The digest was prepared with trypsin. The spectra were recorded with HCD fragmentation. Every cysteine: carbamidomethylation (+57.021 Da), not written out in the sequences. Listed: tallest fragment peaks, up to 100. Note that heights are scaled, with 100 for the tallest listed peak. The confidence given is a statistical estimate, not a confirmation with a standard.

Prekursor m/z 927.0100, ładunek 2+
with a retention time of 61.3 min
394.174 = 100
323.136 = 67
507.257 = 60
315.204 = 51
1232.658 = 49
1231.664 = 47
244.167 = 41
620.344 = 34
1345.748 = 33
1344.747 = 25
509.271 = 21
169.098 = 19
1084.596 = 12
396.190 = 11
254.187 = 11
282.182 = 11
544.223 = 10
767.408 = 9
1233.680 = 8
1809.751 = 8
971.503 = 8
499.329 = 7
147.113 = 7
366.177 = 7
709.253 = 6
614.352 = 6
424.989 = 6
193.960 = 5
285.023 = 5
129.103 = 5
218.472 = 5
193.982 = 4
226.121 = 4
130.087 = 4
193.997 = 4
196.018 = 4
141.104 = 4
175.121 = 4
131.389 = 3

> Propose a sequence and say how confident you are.
1) [Acetyl]-NAPAIIFIDELDAIAPK: near certain

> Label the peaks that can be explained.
[(129.103, "y1-H2O"), (130.087, "y1-NH3"), (147.113, "y1"), (244.167, "y2"), (282.182, "int. PAI"), (315.204, "y3"), (396.190, "b4"), (499.329, "y5"), (509.271, "b5"), (614.352, "y6"), (971.503, "y9"), (1084.596, "y10"), (1231.664, "y11"), (1232.658, "y11 M+1"), (1344.747, "y12"), (1345.748, "y12 M+1")]

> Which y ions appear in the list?
y1, y2, y3, y5, y6, y9, y10, y11 and y12.

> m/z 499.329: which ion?
mz=499.329; ion=y5; description=the last 5 residues (AIAPK), charge 1+